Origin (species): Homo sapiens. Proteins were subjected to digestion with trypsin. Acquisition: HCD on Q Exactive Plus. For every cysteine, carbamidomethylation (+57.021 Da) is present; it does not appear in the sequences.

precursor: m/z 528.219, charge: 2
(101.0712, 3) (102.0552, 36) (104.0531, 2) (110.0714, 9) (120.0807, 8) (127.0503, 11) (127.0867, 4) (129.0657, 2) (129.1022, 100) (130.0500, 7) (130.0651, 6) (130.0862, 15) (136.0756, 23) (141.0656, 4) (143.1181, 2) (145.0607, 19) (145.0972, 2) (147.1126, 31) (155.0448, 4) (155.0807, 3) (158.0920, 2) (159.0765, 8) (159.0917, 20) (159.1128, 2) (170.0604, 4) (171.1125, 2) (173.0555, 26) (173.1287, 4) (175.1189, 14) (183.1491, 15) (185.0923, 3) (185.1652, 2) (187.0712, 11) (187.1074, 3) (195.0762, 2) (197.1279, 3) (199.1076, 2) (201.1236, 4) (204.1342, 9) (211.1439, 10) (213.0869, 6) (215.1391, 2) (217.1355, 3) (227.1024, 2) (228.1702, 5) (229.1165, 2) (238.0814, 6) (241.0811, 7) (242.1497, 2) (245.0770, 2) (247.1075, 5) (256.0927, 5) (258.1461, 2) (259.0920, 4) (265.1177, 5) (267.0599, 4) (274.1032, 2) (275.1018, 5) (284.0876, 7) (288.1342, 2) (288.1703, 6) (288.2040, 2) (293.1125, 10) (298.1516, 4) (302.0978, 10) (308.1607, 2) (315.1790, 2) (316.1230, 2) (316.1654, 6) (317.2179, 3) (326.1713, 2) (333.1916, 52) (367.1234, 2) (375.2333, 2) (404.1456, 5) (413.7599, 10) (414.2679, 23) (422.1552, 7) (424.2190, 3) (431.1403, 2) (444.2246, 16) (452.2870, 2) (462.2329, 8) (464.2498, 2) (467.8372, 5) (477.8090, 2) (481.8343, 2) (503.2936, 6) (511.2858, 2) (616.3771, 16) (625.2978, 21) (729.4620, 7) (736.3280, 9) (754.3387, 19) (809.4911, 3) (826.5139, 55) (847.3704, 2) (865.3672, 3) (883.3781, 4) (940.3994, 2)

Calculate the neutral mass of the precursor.
1054.423 Da, obtained as 2 × (m/z − 1.00728).

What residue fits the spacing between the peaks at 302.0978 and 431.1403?
Spacing 129.0425 -> glutamate (E), residue mass 129.0426.

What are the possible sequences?
DGEEYEWK
Probability correct: 99%

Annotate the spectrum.
imm E at 102.0552 | y1-H2O at 129.1022 | y1-NH3 at 130.0862 | imm Y at 136.0756 | a2 at 145.0607 | y1 at 147.1126 | b2-H2O at 155.0448 | imm W at 159.0917 | b2 at 173.0555 | a3 at 274.1032 | b3-H2O at 284.0876 | b3 at 302.0978 | y2-H2O at 315.1790 | y2-NH3 at 316.1654 | y2 at 333.1916 | int. EEY-H2O at 404.1456 | int. EEY at 422.1552 | b4 at 431.1403 | y3-H2O at 444.2246 | y3 at 462.2329 | y4 at 625.2978 | y5-H2O at 736.3280 | y5 at 754.3387 | y6-H2O at 865.3672 | y6 at 883.3781 | y7 at 940.3994
Likely also present: VKPLLQVTR, 2+, precursor 527.34. Ions: y1 at 175.1189 | b2 at 228.1702 | y3 at 375.2333 | y4 at 503.2936 | y5 at 616.3771 | y6 at 729.4620 | y7 at 826.5139